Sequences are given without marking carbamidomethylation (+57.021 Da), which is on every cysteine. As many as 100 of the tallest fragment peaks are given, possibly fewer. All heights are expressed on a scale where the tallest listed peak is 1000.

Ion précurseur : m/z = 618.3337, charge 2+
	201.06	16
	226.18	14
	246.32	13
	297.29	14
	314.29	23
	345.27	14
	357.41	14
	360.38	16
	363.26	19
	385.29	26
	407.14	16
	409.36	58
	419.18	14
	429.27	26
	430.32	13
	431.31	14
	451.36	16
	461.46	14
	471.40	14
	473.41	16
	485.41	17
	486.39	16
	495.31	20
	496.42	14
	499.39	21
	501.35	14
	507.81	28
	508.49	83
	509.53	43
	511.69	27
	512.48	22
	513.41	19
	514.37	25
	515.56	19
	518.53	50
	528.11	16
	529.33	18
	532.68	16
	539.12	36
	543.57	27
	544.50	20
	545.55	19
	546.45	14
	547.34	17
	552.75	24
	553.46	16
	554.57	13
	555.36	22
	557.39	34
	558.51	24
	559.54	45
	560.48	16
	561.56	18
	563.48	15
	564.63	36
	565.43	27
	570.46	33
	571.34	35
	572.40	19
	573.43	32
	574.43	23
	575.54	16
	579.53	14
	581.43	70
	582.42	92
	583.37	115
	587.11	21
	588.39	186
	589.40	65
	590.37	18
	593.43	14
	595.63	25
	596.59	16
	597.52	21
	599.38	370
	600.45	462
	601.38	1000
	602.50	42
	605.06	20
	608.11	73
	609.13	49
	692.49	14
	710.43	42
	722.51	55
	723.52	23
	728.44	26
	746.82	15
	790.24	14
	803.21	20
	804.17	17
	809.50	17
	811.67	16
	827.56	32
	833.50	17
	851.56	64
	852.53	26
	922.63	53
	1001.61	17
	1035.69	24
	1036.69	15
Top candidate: AELAETIVYAR
Confidence in the match: good
Molecular formula: C55H90N14O18 | Monoisotopic mass: 1234.6558 Da | Error: -2.3 ppm | Bond coverage: 6 of 10 | Protein: Coiled-coil domain-containing protein 3 (CCDC3, Q9BQI4) | Position in protein: 37-47 | Stretches of unproven order: A1-E2, T6-I7, Y9-R11
Fragment matches: y4 (508.49) | y7 (851.56) | y3 (409.36) | y6 (722.51) | y8 (922.63) | b7-H2O (710.43) | b8 (827.56) | y7 isotope (852.53) | b4 (385.29) | b7 (728.44) | b5 (514.37) | y9 (1035.69) | y6 isotope (723.52) | b3 (314.29) | y9 isotope (1036.69)

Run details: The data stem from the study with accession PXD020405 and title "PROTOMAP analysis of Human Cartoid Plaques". Sample species: Homo sapiens. The study compares the proteome of ruptured (ulcerated) regions of human carotid atherosclerotic plaques with stable plaque tissue from the same specimens, using the PROTOMAP approach. Sample conditions: material: carotid atherosclerotic plaque tissue; clinical group: carotid atherosclerosis; method: SDS-PAGE in-gel tryptic digest, label-free LC-MS/MS; fraction: gel band 15. The proteins underwent trypsin digestion. Fragmentation | CID. Fragment tolerance: 0.5 m/z.